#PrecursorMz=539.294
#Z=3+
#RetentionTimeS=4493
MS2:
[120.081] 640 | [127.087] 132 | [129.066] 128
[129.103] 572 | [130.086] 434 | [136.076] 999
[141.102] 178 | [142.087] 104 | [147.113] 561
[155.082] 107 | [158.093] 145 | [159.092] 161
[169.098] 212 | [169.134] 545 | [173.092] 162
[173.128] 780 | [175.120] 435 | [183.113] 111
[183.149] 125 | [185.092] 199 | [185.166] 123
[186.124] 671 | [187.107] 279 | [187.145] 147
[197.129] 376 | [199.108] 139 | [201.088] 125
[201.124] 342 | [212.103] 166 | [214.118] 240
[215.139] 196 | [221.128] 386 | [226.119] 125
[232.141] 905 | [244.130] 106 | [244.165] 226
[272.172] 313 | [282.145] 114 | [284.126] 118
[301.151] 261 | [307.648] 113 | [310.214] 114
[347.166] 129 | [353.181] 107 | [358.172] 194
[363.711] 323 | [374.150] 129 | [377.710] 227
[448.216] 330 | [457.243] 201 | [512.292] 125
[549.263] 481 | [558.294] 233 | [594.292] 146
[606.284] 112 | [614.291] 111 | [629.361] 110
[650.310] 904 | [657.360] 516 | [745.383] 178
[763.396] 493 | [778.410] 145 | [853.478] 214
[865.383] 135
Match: TVNK[Carboxymethyl]GVPVLTTTDGR
Probability: 70%
Also possible: none of these (prob. 30%)
What each peak is: y1-NH3+ (158.093), a2+ (173.128), y1+ (175.120), b2-H2O+ (183.113), b2+ (201.124), y2+ (232.141), PVL internal (310.214), y3+ (347.166), NK[Carboxymethyl]G internal (358.172), b7++ (377.710), y4+ (448.216), VNK[Carboxymethyl]G internal (457.243), y5+ (549.263), b5+ (558.294), a6+ (629.361), y6+ (650.310), b6+ (657.360), y7-H2O+ (745.383), y7+ (763.396), b8+ (853.478)

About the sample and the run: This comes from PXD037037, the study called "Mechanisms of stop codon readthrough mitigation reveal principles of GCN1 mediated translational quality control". Species listed for the study: Caenorhabditis elegans and Homo sapiens. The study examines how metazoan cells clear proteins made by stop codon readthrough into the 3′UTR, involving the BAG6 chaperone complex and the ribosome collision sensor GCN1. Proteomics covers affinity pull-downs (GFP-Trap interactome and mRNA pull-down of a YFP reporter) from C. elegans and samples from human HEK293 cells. Digestion enzyme: trypsin. MS instrument: Q Exactive HF | fragmentation: HCD.